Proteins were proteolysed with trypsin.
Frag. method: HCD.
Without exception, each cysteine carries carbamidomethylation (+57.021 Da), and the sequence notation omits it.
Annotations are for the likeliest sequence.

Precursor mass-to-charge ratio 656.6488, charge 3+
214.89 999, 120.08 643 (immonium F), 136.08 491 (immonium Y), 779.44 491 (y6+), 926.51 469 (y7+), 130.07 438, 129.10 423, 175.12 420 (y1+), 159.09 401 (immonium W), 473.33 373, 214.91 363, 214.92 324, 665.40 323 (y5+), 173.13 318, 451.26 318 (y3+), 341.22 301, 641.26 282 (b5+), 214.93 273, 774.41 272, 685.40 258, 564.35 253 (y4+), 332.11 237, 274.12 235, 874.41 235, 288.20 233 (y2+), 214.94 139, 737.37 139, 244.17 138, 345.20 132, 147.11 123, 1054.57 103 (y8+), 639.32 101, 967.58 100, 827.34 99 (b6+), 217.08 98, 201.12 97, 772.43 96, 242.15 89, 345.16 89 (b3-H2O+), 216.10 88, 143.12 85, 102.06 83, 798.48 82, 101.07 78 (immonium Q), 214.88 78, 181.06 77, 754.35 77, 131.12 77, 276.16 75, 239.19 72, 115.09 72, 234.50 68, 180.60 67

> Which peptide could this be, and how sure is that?
KM(+15.99)SYDWSQFNTLYLR (99%)

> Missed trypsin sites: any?
Number missed: 1, directly after K1.